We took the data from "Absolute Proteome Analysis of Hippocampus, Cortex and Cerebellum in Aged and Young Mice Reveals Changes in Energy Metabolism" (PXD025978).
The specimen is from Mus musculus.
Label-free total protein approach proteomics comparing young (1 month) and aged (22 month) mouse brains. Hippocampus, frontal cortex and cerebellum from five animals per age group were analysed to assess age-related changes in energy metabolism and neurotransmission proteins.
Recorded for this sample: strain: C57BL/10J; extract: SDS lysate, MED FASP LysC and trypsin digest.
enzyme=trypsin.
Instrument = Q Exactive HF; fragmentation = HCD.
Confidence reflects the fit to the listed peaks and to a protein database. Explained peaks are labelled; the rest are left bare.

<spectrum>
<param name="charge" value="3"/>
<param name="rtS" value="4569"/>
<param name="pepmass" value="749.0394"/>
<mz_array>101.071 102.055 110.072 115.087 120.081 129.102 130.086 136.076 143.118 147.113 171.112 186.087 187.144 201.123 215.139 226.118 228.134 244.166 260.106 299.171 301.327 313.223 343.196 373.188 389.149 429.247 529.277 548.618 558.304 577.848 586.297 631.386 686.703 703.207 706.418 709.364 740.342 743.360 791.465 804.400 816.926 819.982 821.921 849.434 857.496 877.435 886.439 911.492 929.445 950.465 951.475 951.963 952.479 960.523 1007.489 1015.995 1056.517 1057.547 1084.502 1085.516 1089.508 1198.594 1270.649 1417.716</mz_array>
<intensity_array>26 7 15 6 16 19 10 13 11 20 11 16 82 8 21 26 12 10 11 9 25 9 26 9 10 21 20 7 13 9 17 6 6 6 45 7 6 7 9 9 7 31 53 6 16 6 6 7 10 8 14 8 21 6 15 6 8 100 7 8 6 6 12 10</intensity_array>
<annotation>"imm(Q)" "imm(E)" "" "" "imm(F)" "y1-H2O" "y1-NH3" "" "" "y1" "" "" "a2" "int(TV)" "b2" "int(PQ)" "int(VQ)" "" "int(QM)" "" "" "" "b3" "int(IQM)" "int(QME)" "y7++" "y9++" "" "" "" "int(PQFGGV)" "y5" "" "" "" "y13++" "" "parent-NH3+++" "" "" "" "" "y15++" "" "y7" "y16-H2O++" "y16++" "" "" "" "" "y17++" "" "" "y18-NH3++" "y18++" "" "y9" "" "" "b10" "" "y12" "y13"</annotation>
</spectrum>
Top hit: TIQMEPQFGGVPCPETVQRK
Estimated probability: 0.99
PTMs: none | Precursor mass error: -3.0 ppm | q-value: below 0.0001 | Neutral mass: 2244.096 Da | Stretches of unproven order: T1-I2, P6-Q7, P12-C13, P14-E15, T16-R19